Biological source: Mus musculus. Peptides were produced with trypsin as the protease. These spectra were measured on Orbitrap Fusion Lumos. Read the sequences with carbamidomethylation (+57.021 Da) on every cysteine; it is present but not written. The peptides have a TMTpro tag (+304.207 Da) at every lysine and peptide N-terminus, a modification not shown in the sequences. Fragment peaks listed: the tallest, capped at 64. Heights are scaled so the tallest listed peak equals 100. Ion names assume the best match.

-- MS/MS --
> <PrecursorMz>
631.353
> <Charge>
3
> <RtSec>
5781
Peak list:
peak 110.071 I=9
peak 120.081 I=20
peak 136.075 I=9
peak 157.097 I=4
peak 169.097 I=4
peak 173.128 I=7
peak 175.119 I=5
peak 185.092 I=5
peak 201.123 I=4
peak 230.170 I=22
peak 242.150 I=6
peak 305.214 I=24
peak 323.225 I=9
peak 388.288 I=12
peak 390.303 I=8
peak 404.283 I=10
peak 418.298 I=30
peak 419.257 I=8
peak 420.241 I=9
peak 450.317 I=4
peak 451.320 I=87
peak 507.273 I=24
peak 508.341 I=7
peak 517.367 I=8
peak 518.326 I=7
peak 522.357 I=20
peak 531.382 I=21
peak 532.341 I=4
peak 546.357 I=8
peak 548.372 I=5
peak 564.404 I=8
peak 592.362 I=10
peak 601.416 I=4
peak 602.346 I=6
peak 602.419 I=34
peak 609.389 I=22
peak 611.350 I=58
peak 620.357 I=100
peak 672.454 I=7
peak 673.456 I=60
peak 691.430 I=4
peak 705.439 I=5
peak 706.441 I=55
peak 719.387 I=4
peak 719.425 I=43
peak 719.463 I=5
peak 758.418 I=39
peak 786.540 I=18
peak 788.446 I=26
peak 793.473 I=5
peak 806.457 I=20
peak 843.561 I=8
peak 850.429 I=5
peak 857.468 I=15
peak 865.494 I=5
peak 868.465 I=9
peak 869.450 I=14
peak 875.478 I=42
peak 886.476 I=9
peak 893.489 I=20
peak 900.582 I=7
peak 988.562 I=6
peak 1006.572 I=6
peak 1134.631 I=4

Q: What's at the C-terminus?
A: K, that is, lysine.

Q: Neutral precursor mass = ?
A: Subtract 1.00728 from the m/z and multiply the result by 3: 1891.037 Da.

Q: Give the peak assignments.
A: imm F 120.081, int(SL-CO) 173.128, int(SL) 201.123, int(LQ) 242.150, cleaved tag 305.214, b1 420.241, y1 451.320, b2 507.273, a3 592.362, b3-H2O 602.346, y2 611.350, b3 620.357, a4 691.430, b4 719.425, y3 758.418, b5-H2O 788.446, b5 806.457, a6 865.494, y4-H2O 868.465, y4-NH3 869.450, b6-H2O 875.478, y4 886.476, b6 893.489, b7-H2O 988.562, b7 1006.572, b8 1134.631

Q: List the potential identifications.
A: {"DSLVSSLQFCK": 0.99}

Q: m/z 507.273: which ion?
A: m/z 507.273 is identified as b2, representing the first 2 residues (DS), charge 1+.

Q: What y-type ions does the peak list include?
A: y1, y2, y3 and y4.

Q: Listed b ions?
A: b1, b2, b3, b4, b5, b6, b7 and b8.

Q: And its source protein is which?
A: Cleavage and polyadenylation specificity factor subunit 2 (Cpsf2, O35218), residues 612 to 622.